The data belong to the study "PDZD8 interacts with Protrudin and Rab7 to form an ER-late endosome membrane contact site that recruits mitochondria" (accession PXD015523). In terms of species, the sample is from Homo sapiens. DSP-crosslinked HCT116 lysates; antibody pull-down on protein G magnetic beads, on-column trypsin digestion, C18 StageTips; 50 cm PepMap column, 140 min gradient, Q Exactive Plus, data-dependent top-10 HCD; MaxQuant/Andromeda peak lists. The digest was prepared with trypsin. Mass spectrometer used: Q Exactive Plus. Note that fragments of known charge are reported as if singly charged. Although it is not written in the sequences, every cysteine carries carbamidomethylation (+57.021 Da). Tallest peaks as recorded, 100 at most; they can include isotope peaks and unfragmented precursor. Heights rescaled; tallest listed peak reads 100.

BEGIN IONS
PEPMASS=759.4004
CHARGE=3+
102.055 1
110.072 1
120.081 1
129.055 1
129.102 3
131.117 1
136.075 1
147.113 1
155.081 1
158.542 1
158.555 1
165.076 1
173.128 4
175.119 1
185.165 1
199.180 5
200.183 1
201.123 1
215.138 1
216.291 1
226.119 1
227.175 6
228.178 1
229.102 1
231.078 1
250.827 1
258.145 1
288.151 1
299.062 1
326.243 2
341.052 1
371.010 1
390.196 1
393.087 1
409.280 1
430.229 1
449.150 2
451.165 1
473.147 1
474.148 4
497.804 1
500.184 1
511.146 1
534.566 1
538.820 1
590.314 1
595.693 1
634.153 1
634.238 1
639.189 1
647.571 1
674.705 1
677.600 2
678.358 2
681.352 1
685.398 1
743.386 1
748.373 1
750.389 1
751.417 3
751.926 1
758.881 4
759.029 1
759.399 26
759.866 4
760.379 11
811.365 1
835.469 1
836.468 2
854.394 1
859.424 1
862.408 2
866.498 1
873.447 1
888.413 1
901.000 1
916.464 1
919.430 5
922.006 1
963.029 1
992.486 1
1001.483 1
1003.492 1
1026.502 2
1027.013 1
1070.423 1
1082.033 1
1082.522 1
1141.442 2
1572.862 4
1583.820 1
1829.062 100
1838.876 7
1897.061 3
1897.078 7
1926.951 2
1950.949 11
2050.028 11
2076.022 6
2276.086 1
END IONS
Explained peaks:
147.11  y1
390.20  y3
590.31  y5
862.41  y16++
919.43  y17++
1950.95  y18
2050.03  y19
1082.03  y20++
227.18  b2
326.24  b3
129.10  y1-H2O
258.15  y2-H2O
916.46  y8-NH3
199.18  a2
759.40  p+++
102.06  immonium E
136.08  immonium Y
200.18  a2 isotope
228.18  b2 isotope
Proposed sequence: ILVLNGGYRGNEGTLESINEK (60%)